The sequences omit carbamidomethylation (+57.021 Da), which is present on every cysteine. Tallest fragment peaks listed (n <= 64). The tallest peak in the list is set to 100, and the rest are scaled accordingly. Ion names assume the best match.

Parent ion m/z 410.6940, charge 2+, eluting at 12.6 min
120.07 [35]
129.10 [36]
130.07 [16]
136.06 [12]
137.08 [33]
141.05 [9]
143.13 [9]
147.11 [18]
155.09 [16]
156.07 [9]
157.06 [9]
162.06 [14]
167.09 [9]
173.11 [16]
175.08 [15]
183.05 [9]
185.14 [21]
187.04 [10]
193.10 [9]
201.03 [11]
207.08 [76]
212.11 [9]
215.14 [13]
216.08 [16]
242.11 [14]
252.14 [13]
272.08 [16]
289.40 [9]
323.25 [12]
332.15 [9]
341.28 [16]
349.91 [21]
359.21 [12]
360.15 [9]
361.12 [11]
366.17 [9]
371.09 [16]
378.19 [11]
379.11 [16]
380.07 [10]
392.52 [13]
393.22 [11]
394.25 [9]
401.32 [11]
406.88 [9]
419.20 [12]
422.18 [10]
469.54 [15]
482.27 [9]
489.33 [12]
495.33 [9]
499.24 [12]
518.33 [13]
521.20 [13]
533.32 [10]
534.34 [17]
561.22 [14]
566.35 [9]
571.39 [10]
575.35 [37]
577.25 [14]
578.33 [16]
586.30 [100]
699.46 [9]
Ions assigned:
y1	185.14
y2	242.11
y3	371.09
y4	499.24
y5	586.30
y1-H2O	167.09
b5-H2O	561.22
a2	207.08
imm F	120.07
Best hit: SFSQEGR(+10) (0.99)
Mods: a heavy SILAC label on R7
Theoretical neutral mass: 819.3750 Da
Protein match: RNA-binding protein RO60 (RO60, P10155)
Position in protein: 79-85
Protein's organism: Homo sapiens
Precursor neutral mass: 819.373 Da
Residues the ladder does not order: S1-F2

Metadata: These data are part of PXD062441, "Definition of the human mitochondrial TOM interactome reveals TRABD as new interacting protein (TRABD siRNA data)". Sampled organism(s): Homo sapiens. Experimental condition: strain: HEK293 Flp-In T-REx; material: whole cell lysate; medium: SILAC DMEM high glucose with 10% dialyzed FBS; time: 72 h after siRNA transfection; silac mix: TRABD siRNA versus non-targeting siRNA. For digestion, trypsin was used. Spectra were acquired by HCD fragmentation; the instrument was Orbitrap Ascend. MS2 resolution: low (0.5 m/z tolerance).